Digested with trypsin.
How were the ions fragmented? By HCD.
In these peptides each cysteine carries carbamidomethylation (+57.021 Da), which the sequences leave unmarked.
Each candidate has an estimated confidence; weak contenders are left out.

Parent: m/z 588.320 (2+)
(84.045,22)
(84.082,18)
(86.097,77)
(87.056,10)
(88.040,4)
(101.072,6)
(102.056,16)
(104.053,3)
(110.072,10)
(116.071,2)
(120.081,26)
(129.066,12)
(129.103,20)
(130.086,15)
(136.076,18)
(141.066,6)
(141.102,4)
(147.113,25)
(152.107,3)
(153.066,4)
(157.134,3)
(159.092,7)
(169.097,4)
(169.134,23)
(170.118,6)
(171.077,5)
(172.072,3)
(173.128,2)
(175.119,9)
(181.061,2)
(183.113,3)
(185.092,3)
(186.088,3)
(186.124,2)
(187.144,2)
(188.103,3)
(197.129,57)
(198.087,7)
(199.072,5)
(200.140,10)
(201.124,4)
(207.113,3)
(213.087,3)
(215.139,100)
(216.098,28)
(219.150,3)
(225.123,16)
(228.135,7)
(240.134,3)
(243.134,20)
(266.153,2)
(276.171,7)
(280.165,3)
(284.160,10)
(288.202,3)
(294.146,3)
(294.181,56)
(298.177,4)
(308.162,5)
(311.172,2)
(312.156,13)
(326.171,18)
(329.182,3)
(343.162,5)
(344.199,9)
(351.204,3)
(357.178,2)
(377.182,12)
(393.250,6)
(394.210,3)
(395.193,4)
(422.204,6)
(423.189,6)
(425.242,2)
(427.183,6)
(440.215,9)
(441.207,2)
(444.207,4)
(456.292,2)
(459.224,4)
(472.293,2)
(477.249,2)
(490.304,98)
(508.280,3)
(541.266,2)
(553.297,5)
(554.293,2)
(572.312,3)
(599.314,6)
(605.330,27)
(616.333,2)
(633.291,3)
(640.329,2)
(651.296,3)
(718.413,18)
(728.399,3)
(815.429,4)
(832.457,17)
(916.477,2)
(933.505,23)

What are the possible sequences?
  ELTNIDPVFK 0.99

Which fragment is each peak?
y1 = 147.113; y2 = 294.181; y3 = 393.250; y4 = 490.304; y5 = 605.330; y6 = 718.413; y7 = 832.457; y8 = 933.505; b2 = 243.134; y1-H2O = 129.103; y1-NH3 = 130.086; y2-H2O = 276.171; y4-H2O = 472.293; y7-NH3 = 815.429; y8-NH3 = 916.477; b2-H2O = 225.123; b3-H2O = 326.171; b4-H2O = 440.215; b5-H2O = 553.297; a1 = 102.056; a2 = 215.139; int PV-CO = 169.134; int DP-CO = 185.092; int TN-CO = 188.103; int PV = 197.129; int TN-H2O = 198.087; int NI-CO = 200.140; int DP = 213.087; int TN = 216.098; int NI = 228.135; int LTN-H2O = 311.172; int DPV = 312.156; int LTN = 329.182; int NID = 343.162; int PVF = 344.199; int IDPV = 425.242; int TNID = 444.207; int DPVF = 459.224; imm E-H2O = 84.045; imm K-NH3 = 84.082; imm L/I = 86.097; imm N = 87.056; imm D = 88.040; imm F = 120.081

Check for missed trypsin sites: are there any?
Zero.

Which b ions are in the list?
b2.

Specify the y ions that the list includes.
y1, y2, y3, y4, y5, y6, y7 and y8.

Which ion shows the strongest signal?
m/z: 215.139 | Ion: a2 | Description: the first 2 residues (EL), charge 1+, minus CO